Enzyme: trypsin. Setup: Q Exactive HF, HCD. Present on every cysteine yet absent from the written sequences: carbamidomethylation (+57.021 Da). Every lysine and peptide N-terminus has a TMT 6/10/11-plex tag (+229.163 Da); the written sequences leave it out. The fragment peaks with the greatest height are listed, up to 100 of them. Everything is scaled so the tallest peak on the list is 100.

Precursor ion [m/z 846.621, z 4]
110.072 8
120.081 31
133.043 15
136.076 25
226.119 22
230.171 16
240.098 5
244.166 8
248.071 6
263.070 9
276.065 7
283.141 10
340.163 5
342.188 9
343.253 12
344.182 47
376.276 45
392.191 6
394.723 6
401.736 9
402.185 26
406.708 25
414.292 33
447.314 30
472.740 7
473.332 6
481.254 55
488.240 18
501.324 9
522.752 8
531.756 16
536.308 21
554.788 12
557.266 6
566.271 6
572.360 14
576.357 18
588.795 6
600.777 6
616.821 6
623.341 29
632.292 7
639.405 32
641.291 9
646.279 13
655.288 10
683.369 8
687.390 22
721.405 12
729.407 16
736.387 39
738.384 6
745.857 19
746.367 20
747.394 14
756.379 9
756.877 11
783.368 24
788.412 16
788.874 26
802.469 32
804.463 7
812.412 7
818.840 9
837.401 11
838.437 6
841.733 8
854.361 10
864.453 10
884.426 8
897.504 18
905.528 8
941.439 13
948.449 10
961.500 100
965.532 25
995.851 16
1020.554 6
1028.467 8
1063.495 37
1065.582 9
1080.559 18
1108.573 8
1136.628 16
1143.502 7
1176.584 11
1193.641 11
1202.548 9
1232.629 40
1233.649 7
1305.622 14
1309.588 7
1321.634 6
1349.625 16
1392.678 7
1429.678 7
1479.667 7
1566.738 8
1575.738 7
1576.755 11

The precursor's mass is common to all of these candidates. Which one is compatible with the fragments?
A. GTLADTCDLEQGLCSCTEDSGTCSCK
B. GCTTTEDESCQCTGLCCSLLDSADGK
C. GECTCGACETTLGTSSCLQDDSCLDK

A
The b and y ion matches total 15 for A, 1 for B and 1 for C.

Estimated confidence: 99%
Identified fragments: 376.276 -> y1+, 536.308 -> y2+, 623.341 -> y3+, 783.368 -> y4+, 392.191 -> y4++, 884.426 -> y5+, 941.439 -> y6+, 1028.467 -> y7+, 1143.502 -> y8+, 501.324 -> b3+, 572.360 -> b4+, 687.390 -> b5+, 1063.495 -> b8+, 1176.584 -> b9+, 1305.622 -> b10+, 473.332 -> a3+, 133.043 -> immonium C(cam), 230.171 -> intact tag
Likely co-fragmented peptide: IAPQYYDM(ox)SNFPQCEAK [z=3] - 414.292 -> b2+, 447.314 -> y2+, 576.357 -> y3+, 639.405 -> b4+, 736.387 -> y4+, 802.469 -> b5+, 961.500 -> y6+, 965.532 -> b6+, 1080.559 -> b7+, 1108.573 -> y7+, 1575.738 -> b11+